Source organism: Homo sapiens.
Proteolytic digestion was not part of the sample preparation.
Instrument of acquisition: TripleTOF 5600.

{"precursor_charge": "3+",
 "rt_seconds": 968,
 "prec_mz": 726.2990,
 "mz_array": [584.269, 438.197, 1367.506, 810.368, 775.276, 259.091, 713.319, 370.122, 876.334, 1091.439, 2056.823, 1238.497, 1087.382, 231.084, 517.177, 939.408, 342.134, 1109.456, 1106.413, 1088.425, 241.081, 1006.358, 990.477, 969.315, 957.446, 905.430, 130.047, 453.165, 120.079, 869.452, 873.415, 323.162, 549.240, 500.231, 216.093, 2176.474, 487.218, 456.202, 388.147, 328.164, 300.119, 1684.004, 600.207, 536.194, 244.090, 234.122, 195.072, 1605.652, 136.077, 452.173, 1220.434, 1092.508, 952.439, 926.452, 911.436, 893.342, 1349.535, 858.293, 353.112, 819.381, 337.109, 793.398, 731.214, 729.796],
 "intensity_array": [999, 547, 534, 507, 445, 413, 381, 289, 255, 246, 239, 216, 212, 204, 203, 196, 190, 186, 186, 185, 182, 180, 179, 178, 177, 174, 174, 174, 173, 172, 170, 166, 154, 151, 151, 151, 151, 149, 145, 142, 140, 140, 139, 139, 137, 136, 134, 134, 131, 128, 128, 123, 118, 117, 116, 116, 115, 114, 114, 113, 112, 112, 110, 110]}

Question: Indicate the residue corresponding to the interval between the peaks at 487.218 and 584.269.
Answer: It works out to 97.051, which fits proline (P) (residue mass 97.053).

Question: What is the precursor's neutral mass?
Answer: 2175.875 Da, the result of (m/z minus 1.00728) times 3.

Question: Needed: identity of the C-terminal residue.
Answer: Glutamine, written Q.

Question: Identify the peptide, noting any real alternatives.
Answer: {"EEEEEETETNFPEPPQDQ": "confident"}

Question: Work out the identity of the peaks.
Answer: 487.218: y4+, 584.269: y5+ +P, 713.319: y6+ +E, 810.368: y7+ +P, 957.446: y8+ +F, 259.091: b2+ +EE, 388.147: b3+ +E, 517.177: b4+ +E, 775.276: b6+ +EE, 876.334: b7+ +T, 1106.413: b9+ +ET, 1220.434: b10+ +N, 1367.506: b11+ +F, 130.047: y1-NH3+, 244.090: y2-H2O+, 939.408: y8-H2O+, 241.081: b2-H2O+, 370.122: b3-H2O+, 858.293: b7-H2O+, 1088.425: b9-H2O+, 1349.535: b11-H2O+, 438.197: int. PPQD, 120.079: immonium F